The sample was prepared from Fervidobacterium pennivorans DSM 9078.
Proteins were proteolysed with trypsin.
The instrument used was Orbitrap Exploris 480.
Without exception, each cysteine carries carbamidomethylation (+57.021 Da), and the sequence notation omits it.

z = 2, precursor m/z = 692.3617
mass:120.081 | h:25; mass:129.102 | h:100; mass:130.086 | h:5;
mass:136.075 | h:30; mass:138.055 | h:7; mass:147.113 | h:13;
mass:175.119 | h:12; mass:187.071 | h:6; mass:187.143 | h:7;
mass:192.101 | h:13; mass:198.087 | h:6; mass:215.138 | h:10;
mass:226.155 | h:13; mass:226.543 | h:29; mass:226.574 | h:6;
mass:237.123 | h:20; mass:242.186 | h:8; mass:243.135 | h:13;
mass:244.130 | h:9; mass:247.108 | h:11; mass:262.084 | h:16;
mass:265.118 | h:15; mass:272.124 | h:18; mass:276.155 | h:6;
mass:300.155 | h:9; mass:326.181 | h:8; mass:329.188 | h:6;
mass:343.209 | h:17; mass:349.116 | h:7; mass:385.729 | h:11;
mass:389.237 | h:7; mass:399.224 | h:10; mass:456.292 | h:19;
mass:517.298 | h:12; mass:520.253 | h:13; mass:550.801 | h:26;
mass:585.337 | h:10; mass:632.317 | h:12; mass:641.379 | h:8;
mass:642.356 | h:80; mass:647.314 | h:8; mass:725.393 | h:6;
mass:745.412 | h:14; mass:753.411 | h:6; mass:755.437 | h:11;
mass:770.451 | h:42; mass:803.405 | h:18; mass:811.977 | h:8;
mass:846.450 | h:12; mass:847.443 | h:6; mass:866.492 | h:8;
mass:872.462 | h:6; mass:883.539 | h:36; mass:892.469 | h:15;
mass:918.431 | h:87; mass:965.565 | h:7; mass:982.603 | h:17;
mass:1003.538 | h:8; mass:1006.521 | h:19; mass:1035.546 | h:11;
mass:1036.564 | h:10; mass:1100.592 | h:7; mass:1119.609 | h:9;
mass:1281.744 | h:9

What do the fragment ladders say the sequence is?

The precursor appears at m/z 692.3617 with charge 2+; its neutral mass is 1382.709 Da.

y ladder, read from the C-terminal end, beginning with water plus a proton (19.018):
y1 147.113: +128.095 = K
y2 276.155: +129.042 = E
y3 389.237: +113.082 = L/I
y ion 517.298: +128.061 = a gap consistent with Q, or A + G
y ion 632.317: +115.019 = D
y ion 745.412: +113.095 = L/I
y ion 892.469: +147.057 = F
y ion 1006.521: +114.052 = N
y ion 1119.609: +113.088 = L/I
Interval from the last y ion to the full peptide (MH+): 264.11 = a gap consistent with T + Y

Putting the steps together: <gap 264.11>LNFLD<gap 128.061>LEK. This is not a full sequence. Each L may be isoleucine.

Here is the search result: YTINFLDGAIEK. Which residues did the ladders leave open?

YT weighs 264.111, for the gap of 264.11.
GA weighs 128.059, for the gap of 128.061.
Calculated mass 1382.708 Da; observed 1382.709 Da.

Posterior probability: 99%
Annotated peaks:
- 147.113: y1
- 276.155: y2
- 389.237: y3
- 517.298: y5
- 632.317: y6
- 745.412: y7
- 892.469: y8
- 1006.521: y9
- 1119.609: y10
- 265.118: b2
- 129.102: y1-H2O
- 130.086: y1-NH3
- 247.108: b2-H2O
- 237.123: a2
- 120.081: immonium F
- 136.075: immonium Y